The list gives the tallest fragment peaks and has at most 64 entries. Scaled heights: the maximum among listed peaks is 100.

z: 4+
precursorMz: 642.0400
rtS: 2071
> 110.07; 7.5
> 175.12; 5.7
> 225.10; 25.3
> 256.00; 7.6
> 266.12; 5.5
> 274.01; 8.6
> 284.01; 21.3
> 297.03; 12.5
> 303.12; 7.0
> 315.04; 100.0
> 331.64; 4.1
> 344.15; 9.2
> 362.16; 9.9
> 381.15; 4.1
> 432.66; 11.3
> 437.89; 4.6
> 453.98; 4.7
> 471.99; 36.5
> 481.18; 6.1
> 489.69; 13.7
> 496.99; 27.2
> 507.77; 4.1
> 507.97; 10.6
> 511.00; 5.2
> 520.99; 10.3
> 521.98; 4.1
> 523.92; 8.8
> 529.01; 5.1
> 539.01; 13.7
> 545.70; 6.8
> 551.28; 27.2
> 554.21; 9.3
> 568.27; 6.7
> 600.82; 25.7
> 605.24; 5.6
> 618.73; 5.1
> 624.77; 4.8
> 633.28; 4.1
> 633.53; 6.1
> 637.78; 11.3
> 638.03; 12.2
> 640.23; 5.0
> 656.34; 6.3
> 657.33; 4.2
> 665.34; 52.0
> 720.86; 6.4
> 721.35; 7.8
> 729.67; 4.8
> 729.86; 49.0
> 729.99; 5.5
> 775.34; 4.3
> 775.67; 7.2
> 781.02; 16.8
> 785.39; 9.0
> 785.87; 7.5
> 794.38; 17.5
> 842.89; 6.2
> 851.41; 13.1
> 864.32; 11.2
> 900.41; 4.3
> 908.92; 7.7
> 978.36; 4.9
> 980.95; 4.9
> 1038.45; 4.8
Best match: SHHQDGSDNEEEVSKRYGGFMR - 90%
Modifications: none
Calculated mass: 2564.1099 Da
Protein: Proenkephalin-A (PENK, P01210)
Residues: 170-191
Peak labels: y1 175.12; y8++ 507.77; y9++ 551.28; y10++ 600.82; y11++ 665.34; y12++ 729.86; y13++ 794.38; y14++ 851.41; y15++ 908.92; y17++ 980.95; y18++ 1038.45; y20+++ 781.02; b2 225.10; b3 362.16; b5 605.24; b5++ 303.12; b6++ 331.64; b8 864.32; b8++ 432.66; b9 978.36; b9++ 489.69; b10++ 554.21; b11++ 618.73; y11-H2O++ 656.34; y12-H2O++ 720.86; y12-NH3++ 721.35; y13-NH3++ 785.87; y14-NH3++ 842.89; y15-NH3++ 900.41; b3-H2O 344.15; b9-NH3++ 481.18; b10-NH3++ 545.70; p-NH3++++ 637.78; internal-HQ 266.12; internal-HQD 381.15; H immonium 110.07; p-NH3++++ 13C 638.03

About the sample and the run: The sample material stems from Homo sapiens. Digestion protease: trypsin. The fragments were produced by HCD.